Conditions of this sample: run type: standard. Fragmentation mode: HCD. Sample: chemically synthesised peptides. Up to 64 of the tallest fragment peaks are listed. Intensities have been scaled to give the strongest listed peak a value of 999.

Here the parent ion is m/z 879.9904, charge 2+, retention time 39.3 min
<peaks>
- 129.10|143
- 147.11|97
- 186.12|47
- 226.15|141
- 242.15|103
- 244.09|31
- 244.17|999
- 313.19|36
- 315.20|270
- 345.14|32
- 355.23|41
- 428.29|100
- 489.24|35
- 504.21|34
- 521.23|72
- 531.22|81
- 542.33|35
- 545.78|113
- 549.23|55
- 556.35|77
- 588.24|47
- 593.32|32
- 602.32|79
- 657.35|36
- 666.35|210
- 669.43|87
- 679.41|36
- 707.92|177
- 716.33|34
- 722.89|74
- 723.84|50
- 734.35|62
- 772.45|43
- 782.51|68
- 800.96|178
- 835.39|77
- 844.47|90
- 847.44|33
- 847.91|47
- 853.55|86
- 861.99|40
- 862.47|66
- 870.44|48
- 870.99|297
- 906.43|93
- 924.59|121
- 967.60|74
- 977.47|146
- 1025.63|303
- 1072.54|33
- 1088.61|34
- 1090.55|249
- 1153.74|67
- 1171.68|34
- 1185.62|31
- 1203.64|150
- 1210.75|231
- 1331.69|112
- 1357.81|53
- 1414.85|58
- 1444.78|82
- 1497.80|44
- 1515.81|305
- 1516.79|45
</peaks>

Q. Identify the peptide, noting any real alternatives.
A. ASGEGFGKTAAIIQLAPK (99%)

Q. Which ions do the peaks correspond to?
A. {"y1": 147.11, "y2": 244.17, "y3": 315.20, "y4": 428.29, "y5": 556.35, "y6": 669.43, "y7": 782.51, "y8": 853.55, "y9": 924.59, "y10": 1025.63, "y12": 1210.75, "y13(2+)": 679.41, "y14": 1414.85, "y14(2+)": 707.92, "y15(2+)": 772.45, "y16(2+)": 800.96, "y17(2+)": 844.47, "b4": 345.14, "b6": 549.23, "b8": 734.35, "b9": 835.39, "b10": 906.43, "b11": 977.47, "b11(2+)": 489.24, "b12": 1090.55, "b12(2+)": 545.78, "b13": 1203.64, "b13(2+)": 602.32, "b14": 1331.69, "b14(2+)": 666.35, "b15": 1444.78, "b15(2+)": 722.89, "b16": 1515.81, "y1-H2O": 129.10, "y2-H2O": 226.15, "b6-H2O": 531.22, "b7-H2O": 588.24, "b8-H2O": 716.33, "b12-H2O": 1072.54, "b13-H2O": 1185.62, "b13-H2O(2+)": 593.32, "b14-H2O(2+)": 657.35, "b16-H2O": 1497.80, "a6": 521.23, "precursor-H2O(2+)": 870.99, "GK internal": 186.12, "IQ internal": 242.15, "GEG internal": 244.09, "QLA internal": 313.19, "IIQ internal": 355.23}